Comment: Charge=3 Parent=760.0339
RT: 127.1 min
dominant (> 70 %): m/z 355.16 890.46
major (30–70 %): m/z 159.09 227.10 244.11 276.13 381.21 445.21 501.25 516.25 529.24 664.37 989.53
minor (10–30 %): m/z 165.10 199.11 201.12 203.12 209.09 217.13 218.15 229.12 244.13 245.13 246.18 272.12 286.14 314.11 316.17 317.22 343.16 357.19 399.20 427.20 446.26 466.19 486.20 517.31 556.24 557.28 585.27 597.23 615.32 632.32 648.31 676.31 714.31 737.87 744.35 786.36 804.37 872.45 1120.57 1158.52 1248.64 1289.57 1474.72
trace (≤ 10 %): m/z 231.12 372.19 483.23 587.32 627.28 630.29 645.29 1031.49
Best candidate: GDLGWFQPEQMVEPFAEAVK
Posterior probability: 99%
Mods: none
Bond coverage: 14 of 19
Source protein: Parvulin-like PPIase (Pden_2598, A1B591)
Species: Paracoccus denitrificans
Order taken from the database: G1-L3, P8-E9, F15-A16, V19-K20
Annotation: 246.18 -> y2, 317.22 -> y3, 446.26 -> y4, 664.37 -> y6, 381.21 -> y7^2+, 890.46 -> y8, 989.53 -> y9, 1120.57 -> y10, 1248.64 -> y11, 1474.72 -> y13, 737.87 -> y13^2+, 286.14 -> b3, 343.16 -> b4, 529.24 -> b5, 676.31 -> b6, 804.37 -> b7, 1158.52 -> b10, 1289.57 -> b11, 872.45 -> y8-H2O, 786.36 -> b7-H2O, 501.25 -> a5, 648.31 -> a6, 199.11 -> internal-PE-CO, 201.12 -> internal-DL-CO, 203.12 -> internal-MV-CO, 209.09 -> internal-PE-H2O, 217.13 -> internal-PF-CO, 227.10 -> internal-PE, 229.12 -> internal-DL, 231.12 -> internal-MV, 244.11 -> internal-GW, 245.13 -> internal-PF, 272.12 -> internal-AEA, 276.13 -> internal-FQ, 316.17 -> internal-PFA, 355.16 -> internal-QPE, 357.19 -> internal-LGW, 445.21 -> internal-EPFA, 486.20 -> internal-PEQM, 516.25 -> internal-PFAEA, 585.27 -> internal-PEQMV, 615.32 -> internal-PFAEAV, 714.31 -> internal-PEQMVE, 159.09 -> imm. W

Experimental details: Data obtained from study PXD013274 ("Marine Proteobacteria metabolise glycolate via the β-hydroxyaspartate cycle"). organism=Paracoccus denitrificans PD1222. Proteins were proteolysed with trypsin. Analysis was carried out on Q Exactive.